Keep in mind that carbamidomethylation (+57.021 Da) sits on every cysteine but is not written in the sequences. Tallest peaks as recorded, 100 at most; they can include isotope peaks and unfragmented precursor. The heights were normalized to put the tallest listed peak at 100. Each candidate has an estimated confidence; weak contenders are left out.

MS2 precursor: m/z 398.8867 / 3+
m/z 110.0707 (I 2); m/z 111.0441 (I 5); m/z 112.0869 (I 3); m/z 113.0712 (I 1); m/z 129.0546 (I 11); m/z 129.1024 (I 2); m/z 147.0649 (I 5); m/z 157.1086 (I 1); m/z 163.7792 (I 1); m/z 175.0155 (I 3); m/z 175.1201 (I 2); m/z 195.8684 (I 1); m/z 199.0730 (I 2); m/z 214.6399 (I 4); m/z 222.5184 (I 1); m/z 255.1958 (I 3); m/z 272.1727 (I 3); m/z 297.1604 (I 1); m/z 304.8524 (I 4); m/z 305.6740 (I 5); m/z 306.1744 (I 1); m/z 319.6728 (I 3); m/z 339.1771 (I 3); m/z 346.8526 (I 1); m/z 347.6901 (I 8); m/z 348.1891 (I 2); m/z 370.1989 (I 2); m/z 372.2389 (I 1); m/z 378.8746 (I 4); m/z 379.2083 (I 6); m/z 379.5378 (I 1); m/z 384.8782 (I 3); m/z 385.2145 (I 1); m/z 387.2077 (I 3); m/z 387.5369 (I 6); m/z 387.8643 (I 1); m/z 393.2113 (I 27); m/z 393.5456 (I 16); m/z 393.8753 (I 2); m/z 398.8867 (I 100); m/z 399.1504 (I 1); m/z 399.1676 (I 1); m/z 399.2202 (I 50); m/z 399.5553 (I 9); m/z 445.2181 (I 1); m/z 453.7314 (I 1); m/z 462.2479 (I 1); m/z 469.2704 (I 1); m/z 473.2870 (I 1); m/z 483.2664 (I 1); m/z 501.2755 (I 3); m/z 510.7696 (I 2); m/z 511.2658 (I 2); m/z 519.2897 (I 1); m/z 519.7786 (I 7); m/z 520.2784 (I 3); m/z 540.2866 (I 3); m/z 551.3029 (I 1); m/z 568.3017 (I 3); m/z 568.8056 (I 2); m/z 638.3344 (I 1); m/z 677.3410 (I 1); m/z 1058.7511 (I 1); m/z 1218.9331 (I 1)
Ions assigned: 175.1201: y1 +R, 272.1727: y2 +P, 214.6399: y3(2+) +R, 347.6901: y5(2+) +HE, 519.7786: y8(2+) +SKE, 346.8526: y8(3+), 372.2389: b3 +RSK, 501.2755: b4 +E, 638.3344: b5 +H, 319.6728: b5(2+), 462.2479: b7(2+) +ER, 510.7696: b8(2+) +P, 157.1086: y1-H2O, 540.2866: y4-NH3, 677.3410: y5-NH3, 339.1771: y5-NH3(2+), 511.2658: y8-NH3(2+), 483.2664: b4-H2O, 453.7314: b7-NH3(2+), 473.2870: a4, 393.2113: precursor-NH3(3+), 398.8867: precursor(3+), 110.0707: imm. H, 112.0869: imm. R-NH3, 348.1891: y5(2+) M+1, 393.5456: precursor-NH3(3+) M+1, 399.2202: precursor(3+) M+1, 399.5553: precursor(3+) M+2, 520.2784: y8(2+) M+1
Top candidate: RSKEHERPR
Estimated confidence: 0.99
Modifications: none
Elemental formula: C48H83N21O15
Protein: Protein flightless-1 homolog (FLII, Q13045)
Residues: 1232-1240
Taxon: Homo sapiens
Order taken from the database: S2-K3

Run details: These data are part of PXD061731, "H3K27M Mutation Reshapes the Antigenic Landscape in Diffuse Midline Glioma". The sample derives from Homo sapiens. Sample conditions: strain: BT245; material: cells; genotype: H3K27M knockout (mutant H3F3A allele disrupted); health: diffuse midline glioma, H3K27-altered; treatment: untreated; medium: tumour stem medium; extract: HLA class I immunoprecipitation (W6/32). Undigested sample; no protease applied. MS2 spectra: HCD, acquired on Orbitrap Exploris 480.